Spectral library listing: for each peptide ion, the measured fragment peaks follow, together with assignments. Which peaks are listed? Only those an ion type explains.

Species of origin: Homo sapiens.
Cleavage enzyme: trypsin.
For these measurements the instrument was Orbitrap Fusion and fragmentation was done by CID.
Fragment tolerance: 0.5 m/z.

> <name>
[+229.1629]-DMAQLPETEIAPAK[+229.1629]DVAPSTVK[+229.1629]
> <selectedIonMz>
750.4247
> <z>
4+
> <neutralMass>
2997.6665
# Product m/z	abundance	Annotation
376.37	8.6	y1
377.35	2.0	y1 isotope
380.97	14.6	y5^2+
475.41	9.7	y2
476.49	2.6	y2 isotope
524.63	11.0	y11^3+
576.51	3.4	y3
663.37	3.7	y4
675.42	6.1	b4
676.44	1.7	b4 isotope
715.18	48.2	b11^2+
760.41	31.4	y5
786.21	100.0	y11^2+
788.26	29.1	b5
789.31	8.4	b5 isotope
821.85	34.0	y12^2+
831.63	10.7	y6
1084.77	11.5	b16^2+
Certainty: 0.99

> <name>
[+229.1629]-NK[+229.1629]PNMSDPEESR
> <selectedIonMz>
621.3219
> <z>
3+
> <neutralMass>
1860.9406
# Product m/z	abundance	Annotation
262.16	58.4	y2
344.22	6.3	b1
351.50	21.1	b2^2+
391.18	35.0	y3
392.17	9.3	y3 isotope
456.98	31.3	b4^2+
522.47	27.5	b5^2+
566.03	40.7	b6^2+
581.28	15.1	y10^2+
599.25	15.5	y5-H2O
600.22	31.7	y5-NH3
617.17	17.7	y5
701.32	7.1	b2
702.41	4.1	b2 isotope
732.45	3.8	y6
736.63	42.1	b9^2+
759.90	6.1	y11^2+
801.19	100.0	b10^2+
844.65	13.7	b11^2+
Certainty: 0.99